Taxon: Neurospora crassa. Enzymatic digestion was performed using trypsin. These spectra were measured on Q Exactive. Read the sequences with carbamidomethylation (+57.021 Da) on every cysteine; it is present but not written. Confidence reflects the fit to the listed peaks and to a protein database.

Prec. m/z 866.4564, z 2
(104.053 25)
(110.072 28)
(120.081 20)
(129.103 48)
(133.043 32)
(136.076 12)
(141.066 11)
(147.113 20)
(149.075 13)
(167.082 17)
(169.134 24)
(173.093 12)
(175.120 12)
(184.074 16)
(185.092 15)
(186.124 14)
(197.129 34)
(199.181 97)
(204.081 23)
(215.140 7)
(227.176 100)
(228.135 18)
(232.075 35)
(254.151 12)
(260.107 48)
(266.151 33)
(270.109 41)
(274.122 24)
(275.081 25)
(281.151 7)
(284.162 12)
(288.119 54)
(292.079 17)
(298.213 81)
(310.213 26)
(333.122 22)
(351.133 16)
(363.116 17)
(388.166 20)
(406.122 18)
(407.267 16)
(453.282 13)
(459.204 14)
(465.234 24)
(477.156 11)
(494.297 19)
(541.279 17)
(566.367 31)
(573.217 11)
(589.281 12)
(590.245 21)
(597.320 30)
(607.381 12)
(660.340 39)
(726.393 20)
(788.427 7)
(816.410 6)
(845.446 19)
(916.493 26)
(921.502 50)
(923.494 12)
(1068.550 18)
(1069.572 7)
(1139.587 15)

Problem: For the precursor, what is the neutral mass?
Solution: 1730.898 Da, i.e. (m/z − 1.00728) × 2.

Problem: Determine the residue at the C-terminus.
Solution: That is threonine (T).

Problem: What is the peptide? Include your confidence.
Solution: IIAMCNIAGKPVICAT [confident, 99%]

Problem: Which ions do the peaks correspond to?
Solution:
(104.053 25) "Imm-M"
(110.072 28) "?"
(120.081 20) "?"
(129.103 48) "?"
(133.043 32) "Imm-C(cam)"
(136.076 12) "?"
(141.066 11) "?"
(147.113 20) "?"
(149.075 13) "?"
(167.082 17) "?"
(169.134 24) "?"
(173.093 12) "y2-H2O+"
(175.120 12) "?"
(184.074 16) "?"
(185.092 15) "?"
(186.124 14) "?"
(197.129 34) "?"
(199.181 97) "a2+"
(204.081 23) "?"
(215.140 7) "?"
(227.176 100) "b2+"
(228.135 18) "?"
(232.075 35) "?"
(254.151 12) "?"
(260.107 48) "?"
(266.151 33) "?"
(270.109 41) "?"
(274.122 24) "?"
(275.081 25) "?"
(281.151 7) "?"
(284.162 12) "?"
(288.119 54) "?"
(292.079 17) "?"
(298.213 81) "b3+"
(310.213 26) "internal PVI"
(333.122 22) "y3-H2O+"
(351.133 16) "y3+"
(363.116 17) "internal AMC"
(388.166 20) "internal CNI"
(406.122 18) "internal MCN"
(407.267 16) "?"
(453.282 13) "?"
(459.204 14) "internal CNIA"
(465.234 24) "?"
(477.156 11) "internal AMCN"
(494.297 19) "?"
(541.279 17) "internal PVICA"
(566.367 31) "?"
(573.217 11) "?"
(589.281 12) "b5+"
(590.245 21) "?"
(597.320 30) "?"
(607.381 12) "?"
(660.340 39) "y6+"
(726.393 20) "?"
(788.427 7) "y7+"
(816.410 6) "b7+"
(845.446 19) "y8+"
(916.493 26) "y9+"
(921.502 50) "?"
(923.494 12) "?"
(1068.550 18) "?"
(1069.572 7) "?"
(1139.587 15) "?"

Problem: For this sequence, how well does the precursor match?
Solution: The mass error is +5.8 ppm, as the calculated m/z is 866.4514.

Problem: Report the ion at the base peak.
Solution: Ion b2+ is the peak at m/z 227.176: the first 2 residues (II), charge 1+.

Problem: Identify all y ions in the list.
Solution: y3, y6, y7, y8 and y9.

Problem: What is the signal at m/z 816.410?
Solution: m/z 816.410 is assigned as b7+, that is, the first 7 residues (IIAMCNI), charge 1+.